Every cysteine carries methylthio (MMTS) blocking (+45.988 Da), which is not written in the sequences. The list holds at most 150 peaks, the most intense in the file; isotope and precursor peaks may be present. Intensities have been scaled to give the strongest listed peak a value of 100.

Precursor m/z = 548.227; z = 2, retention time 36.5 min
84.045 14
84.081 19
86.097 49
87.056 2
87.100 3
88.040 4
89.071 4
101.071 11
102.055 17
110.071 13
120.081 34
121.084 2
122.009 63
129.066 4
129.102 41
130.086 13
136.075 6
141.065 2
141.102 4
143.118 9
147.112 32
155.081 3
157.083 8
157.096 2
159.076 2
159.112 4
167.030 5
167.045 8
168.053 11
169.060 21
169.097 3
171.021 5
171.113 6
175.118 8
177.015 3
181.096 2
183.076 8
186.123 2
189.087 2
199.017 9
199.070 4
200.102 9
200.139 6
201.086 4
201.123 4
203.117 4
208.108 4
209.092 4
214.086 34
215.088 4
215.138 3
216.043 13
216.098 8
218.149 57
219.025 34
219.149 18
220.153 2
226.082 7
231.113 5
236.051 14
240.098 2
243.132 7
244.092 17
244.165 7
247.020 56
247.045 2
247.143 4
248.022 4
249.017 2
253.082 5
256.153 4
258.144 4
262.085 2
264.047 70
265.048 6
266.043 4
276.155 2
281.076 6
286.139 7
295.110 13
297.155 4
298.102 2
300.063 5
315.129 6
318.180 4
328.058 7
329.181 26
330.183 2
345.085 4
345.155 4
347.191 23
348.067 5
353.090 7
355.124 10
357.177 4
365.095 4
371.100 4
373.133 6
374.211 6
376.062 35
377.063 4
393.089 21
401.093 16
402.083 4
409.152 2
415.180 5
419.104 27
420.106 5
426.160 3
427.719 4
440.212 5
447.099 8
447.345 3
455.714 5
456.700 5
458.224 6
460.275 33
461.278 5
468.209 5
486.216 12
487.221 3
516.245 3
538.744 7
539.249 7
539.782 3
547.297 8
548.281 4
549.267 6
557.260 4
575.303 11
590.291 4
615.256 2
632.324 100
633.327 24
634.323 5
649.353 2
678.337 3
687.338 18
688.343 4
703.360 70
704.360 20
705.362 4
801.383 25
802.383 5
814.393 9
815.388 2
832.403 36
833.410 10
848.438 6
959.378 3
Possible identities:
1. CNEAGDIEAK	99%
Formula: C42H70N12O18S2
Calculated monoisotopic mass: 1094.4372 Da
Intensity explained: 61%
Bond coverage: 8 of 9
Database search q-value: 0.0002
Protein: Protein FRG1 (FRG1, Q14331)
Measured neutral mass: 1094.439 Da
Order not fixed by the main ion series: C1-N2
Fragment matches:
y6: 632.324
y7: 703.360
b2: 264.047
a1: 122.009
y2: 218.149
b2-NH3: 247.020
L/I immonium: 86.097
y1-H2O: 129.102
y8: 832.403
b3-NH3: 376.062
y4: 460.275
y1: 147.112
y3-H2O: 329.181
y6 M+1: 633.327
y3: 347.191
b3: 393.089
y7 M+1: 704.360
K-NH3 immonium: 84.081
E immonium: 102.055
internal NE: 244.092
E-H2O immonium: 84.045
a2: 236.051
y1-NH3: 130.086
internal AG-CO: 101.071
y5: 575.303
y8 M+1: 833.410
y8-H2O: 814.393
internal EA-H2O: 183.076
internal NE-CO: 216.098
b4-NH3: 447.099
internal GDI: 286.139
internal NE-H2O: 226.082
internal IE: 243.132
y2-H2O: 200.139
internal EAGD: 373.133
b2 M+1: 265.048
internal NEA: 315.129
internal GDIE: 415.180
y4 M+1: 461.278
internal EA: 201.086
internal AG: 129.066
b3-NH3 M+1: 377.063
a3: 365.095
y2-NH3: 201.123
y7 M+2: 705.362
internal AGDI: 357.177
b2-NH3 M+1: 248.022
D immonium: 88.040
L/I immonium M+1: 87.100
internal IE-CO: 215.138
N immonium: 87.056
y3-H2O M+1: 330.183
Another precursor seems to contribute: FM[+15.9949]NPTDQAR (2+), giving y1 175.118, b2 295.110, y3 374.211, b3 409.152, y5 590.291, y6 687.338, y7 801.383

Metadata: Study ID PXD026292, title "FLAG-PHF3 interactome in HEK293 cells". The sample originates from Homo sapiens. Sample details: strain: HEK293T; material: cells (anti-FLAG immunoprecipitate); time: 48 h after transfection. Enzymatic digestion was performed using trypsin. Precursors were fragmented using HCD; instrument: Q Exactive.